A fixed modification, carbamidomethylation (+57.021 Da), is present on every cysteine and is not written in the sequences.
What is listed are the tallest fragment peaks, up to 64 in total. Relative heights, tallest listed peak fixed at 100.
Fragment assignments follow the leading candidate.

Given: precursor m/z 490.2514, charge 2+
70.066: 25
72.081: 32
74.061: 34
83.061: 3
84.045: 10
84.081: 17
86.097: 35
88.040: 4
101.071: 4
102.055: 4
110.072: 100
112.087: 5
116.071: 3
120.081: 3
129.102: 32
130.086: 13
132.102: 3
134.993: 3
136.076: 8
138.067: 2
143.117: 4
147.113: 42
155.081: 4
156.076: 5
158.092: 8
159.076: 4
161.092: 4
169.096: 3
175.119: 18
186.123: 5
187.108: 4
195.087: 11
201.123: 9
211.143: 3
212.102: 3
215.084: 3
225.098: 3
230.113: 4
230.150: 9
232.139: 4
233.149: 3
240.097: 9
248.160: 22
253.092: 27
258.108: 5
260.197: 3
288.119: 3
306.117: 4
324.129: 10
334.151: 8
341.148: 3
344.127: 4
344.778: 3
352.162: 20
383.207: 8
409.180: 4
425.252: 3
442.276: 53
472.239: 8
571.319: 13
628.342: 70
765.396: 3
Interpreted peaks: y1+ = 175.119, y2+ = 232.139, y4+ = 442.276, y5+ = 571.319, y6+ = 628.342, y7+ = 765.396, y7++ = 383.207, b3+ = 352.162, b4+ = 409.180, y1-NH3+ = 158.092, y4-NH3+ = 425.252, b3-H2O+ = 334.151, a2+ = 187.108, int HG = 195.087, int PI = 211.143, int DH-CO = 225.098, int DH = 253.092, int HGE-H2O = 306.117, int HGE = 324.129, immonium P = 70.066, immonium V = 72.081, immonium E-H2O = 84.045, immonium L/I = 86.097, immonium D = 88.040, immonium E = 102.055, immonium H = 110.072, immonium R-NH3 = 112.087
ID: VDHGEPIGR, probability 99%
Chemical formula: C41H66N14O14
Calculated monoisotopic mass: 978.4883 Da
Bonds covered: 6 of 8
Protein match: Heat shock protein HSP 90-beta (hsp90ab1, O57521)
Precursor neutral mass: 978.488 Da
Residues the ladder does not order: V1-D2, P6-I7

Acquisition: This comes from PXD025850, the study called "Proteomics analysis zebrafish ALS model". The sample material stems from Danio rerio. Proteomics of 6 day old zebrafish larvae comparing a stable C9orf72 knockdown line (C9-miR, synthetic miRNA) with wild-type siblings. The study asks how reduced C9orf72 function alters the larval proteome in an ALS/FTD model. Larvae lysed, TCA/acetone precipitation, urea, DTT reduction, iodoacetamide alkylation, trypsin digestion, C18 ZipTip cleanup; Easy-nLC II nanoLC on C18 column coupled to Q Exactive, data-dependent top17, 140 min gradient. Conditions of this sample: material: whole larvae; time: 6 days post fertilization. Digestion was done with trypsin. These spectra were measured on Q Exactive.